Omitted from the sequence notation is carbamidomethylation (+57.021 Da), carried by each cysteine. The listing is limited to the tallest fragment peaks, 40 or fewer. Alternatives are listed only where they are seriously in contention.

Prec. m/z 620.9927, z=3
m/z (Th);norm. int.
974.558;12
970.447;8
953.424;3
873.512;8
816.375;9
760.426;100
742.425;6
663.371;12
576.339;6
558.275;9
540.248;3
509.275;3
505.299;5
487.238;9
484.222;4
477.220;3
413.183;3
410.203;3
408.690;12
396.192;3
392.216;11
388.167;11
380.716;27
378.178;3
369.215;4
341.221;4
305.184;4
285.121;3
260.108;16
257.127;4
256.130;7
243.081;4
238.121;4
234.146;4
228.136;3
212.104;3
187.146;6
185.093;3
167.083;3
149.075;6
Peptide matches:
1) MQQVASNGATLPSALSASK | 99%
PTMs: none
Precursor error: +8.1 ppm
Matched intensity: 81%
Backbone bonds with an ion: 14 of 18
From protein: BAR/IMD domain-containing adapter protein 2 (BAIAP2, Q9UQB8)
Position in protein: 244-262
Residues the ladder does not order: M1-Q2, S6-G8, S18-K19
Annotated peaks:
234.15 → y2
305.18 → y3
392.22 → y4
505.30 → y5
576.34 → y6
663.37 → y7
760.43 → y8
380.72 → y8++
873.51 → y9
974.56 → y10
260.11 → b2
388.17 → b3
487.24 → b4
558.28 → b5
816.38 → b8
243.08 → b2-NH3
970.45 → b10-H2O
167.08 → int. PS-H2O
185.09 → int. PS
228.14 → int. QV
238.12 → int. PSA-H2O
256.13 → int. PSA
257.13 → int. QQ
369.22 → int. LPSA

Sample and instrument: The specimen is from Homo sapiens. Fragmentation mode: HCD.